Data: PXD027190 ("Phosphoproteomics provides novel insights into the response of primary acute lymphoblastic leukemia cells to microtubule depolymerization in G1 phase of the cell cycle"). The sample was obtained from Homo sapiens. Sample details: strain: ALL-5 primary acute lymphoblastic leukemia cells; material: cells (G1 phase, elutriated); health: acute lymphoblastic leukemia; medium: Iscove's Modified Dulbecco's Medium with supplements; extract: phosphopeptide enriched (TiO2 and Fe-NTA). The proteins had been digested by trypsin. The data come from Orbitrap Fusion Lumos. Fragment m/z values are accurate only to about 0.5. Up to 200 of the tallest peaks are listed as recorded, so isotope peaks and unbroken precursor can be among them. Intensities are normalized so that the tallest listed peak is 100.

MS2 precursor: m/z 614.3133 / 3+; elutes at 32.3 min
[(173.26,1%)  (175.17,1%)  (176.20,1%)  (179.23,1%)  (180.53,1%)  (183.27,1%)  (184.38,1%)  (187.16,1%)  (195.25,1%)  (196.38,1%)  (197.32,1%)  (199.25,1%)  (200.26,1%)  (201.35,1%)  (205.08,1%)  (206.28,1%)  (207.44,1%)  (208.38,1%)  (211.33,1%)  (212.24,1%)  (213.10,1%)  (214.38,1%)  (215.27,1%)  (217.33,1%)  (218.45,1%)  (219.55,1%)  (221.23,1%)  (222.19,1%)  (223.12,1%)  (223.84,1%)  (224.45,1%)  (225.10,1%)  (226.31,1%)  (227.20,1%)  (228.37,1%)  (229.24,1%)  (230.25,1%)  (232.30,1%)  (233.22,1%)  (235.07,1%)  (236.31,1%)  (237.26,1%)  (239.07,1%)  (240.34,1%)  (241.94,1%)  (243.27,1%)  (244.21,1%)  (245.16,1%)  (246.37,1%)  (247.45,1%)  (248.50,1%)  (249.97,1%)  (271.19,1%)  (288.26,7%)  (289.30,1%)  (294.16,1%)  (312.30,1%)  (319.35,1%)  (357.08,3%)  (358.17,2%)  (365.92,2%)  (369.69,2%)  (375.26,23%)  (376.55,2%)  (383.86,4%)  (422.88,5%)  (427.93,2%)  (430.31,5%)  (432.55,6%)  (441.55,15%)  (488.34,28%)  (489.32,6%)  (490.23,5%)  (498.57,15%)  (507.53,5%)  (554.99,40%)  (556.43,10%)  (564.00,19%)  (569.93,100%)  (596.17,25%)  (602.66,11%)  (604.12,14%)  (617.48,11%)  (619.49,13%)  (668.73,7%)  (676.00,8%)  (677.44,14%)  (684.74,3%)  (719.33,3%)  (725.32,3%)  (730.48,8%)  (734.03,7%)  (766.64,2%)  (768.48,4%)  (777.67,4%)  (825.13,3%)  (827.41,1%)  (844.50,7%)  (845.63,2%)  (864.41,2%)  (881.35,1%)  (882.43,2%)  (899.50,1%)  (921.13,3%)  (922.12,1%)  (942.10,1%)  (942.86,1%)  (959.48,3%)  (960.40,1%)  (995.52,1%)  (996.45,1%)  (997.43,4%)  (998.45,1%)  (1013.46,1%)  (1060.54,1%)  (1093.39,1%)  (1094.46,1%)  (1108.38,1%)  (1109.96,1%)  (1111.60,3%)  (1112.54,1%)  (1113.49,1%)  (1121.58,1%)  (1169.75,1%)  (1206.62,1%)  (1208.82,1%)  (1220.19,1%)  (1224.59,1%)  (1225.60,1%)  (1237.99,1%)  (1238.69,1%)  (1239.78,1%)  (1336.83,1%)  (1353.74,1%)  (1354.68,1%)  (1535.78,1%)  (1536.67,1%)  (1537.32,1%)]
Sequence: [+229.1629]-SLSS[+79.9663]PTDNLELSLR (0.60) / [+229.1629]-SLSSPT[+79.9663]DNLELSLR (0.25) / [+229.1629]-SLS[+79.9663]SPTDNLELSLR (0.15)
Same sequence; the site is what is uncertain.
Taxon: Homo sapiens
Measured neutral mass: 1839.918 Da
Labelled peaks under the best match:
  288.26 y2
  375.26 y3
  488.34 y4
  617.48 y5
  730.48 y6
  365.92 y6++
  844.50 y7
  422.88 y7++
  959.48 y8
  430.31 b2
  997.43 b7
  1111.60 b8
  556.43 b8++
  677.44 b10++
  734.03 b11++
  777.67 b12++
  864.41 b6-H2O
  507.53 b8-H3PO4++
  564.00 b9-H3PO4++
  604.12 b9-H2O++
  684.74 b11-H3PO4++
  768.48 b12-H2O++
  825.13 b13-H2O++
  845.63 y7 iso1
  960.40 y8 iso1
  998.45 b7 iso1
  1112.54 b8 iso1